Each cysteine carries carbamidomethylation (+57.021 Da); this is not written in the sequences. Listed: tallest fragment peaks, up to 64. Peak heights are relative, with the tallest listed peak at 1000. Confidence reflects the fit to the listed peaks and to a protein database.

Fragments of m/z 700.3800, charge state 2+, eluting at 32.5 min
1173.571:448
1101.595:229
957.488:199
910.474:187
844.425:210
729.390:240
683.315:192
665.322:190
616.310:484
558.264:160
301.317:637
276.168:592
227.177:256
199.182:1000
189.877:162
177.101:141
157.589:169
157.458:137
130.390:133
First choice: IIDTLDIGPADTR
Estimated confidence: firm, 99%
Other candidates: none in contention
Elemental formula: C60H102N16O22; Bond coverage: 6 of 12; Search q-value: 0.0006; Precursor neutral mass: 1398.745 Da
Ion assignments: a2 199.182, b2 227.177, y2 276.168, y6 616.310, y7 729.390, y8 844.425, y9 957.488, y11 1173.571

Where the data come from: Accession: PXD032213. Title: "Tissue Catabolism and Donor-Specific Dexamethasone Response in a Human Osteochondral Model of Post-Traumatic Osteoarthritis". The analysed material came from Homo sapiens. Experimental condition: material: explant culture medium; clinical group: normal (Collins grade 0-1); treatment: no treatment; time: pooled medium days 3-21; medium: low-glucose phenol red-free DMEM. Protein cleavage by trypsin. The instrument in this experiment was Q Exactive HF-X; ions were fragmented by HCD.